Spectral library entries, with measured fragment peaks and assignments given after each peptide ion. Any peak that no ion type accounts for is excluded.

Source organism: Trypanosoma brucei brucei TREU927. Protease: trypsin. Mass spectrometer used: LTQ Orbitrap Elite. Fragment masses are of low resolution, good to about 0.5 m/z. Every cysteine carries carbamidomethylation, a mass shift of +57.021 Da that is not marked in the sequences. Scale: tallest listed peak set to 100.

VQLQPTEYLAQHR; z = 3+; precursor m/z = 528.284
211.1 -> I=5 "b2-NH3", 228.1 -> I=12 "b2",
312.1 -> I=2 "y2", 341.2 -> I=3 "b3",
469.3 -> I=1 "b4", 495.5 -> I=5 "y12+++",
558.0 -> I=23 "y9++", 622.0 -> I=13 "y10++",
678.6 -> I=100 "y11++", 742.7 -> I=7 "y12++"
Assignment confidence: 0.99

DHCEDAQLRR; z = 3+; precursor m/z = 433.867
175.1 -> I=4 "y1", 225.1 -> I=5 "a2",
235.1 -> I=5 "b2-H2O", 253.1 -> I=18 "b2",
322.3 -> I=70 "y5++", 379.8 -> I=7 "y6++",
395.7 -> I=66 "y9+++", 427.9 -> I=25 "parent-H2O+++",
444.3 -> I=10 "y3", 524.4 -> I=100 "y8++",
542.3 -> I=4 "b4", 563.5 -> I=7 "b9++",
639.1 -> I=10 "b5-H2O", 640.2 -> I=2 "b5-H2O isotope",
657.2 -> I=10 "b5", 658.2 -> I=3 "b5 isotope"
Assignment confidence: 0.99

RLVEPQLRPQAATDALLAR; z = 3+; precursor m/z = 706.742
369.3 -> I=3 "b3", 496.7 -> I=11 "b8++",
498.2 -> I=30 "b4", 543.3 -> I=54 "y5",
544.4 -> I=15 "y5 isotope", 723.5 -> I=6 "b6",
788.6 -> I=100 "b14++", 811.2 -> I=62 "y15++",
824.2 -> I=12 "b15++", 830.5 -> I=4 "y8",
831.5 -> I=2 "y8 isotope", 836.5 -> I=3 "b7",
866.6 -> I=9 "y16-H2O++", 880.7 -> I=24 "b16++",
901.5 -> I=3 "y9", 925.3 -> I=10 "y17++",
937.2 -> I=13 "b17++", 972.8 -> I=19 "b18++ or y18-H2O++",
981.8 -> I=29 "y18++", 1126.6 -> I=14 "y11",
1127.6 -> I=9 "y11 isotope"
Assignment confidence: 0.99

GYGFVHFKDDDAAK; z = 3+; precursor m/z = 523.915
193.1 -> I=12 "a2", 221.2 -> I=4 "b2",
455.4 -> I=2 "y8++", 505.1 -> I=4 "y13+++",
573.5 -> I=7 "y10++", 647.2 -> I=5 "y11++",
675.6 -> I=100 "y12++"
Assignment confidence: 0.99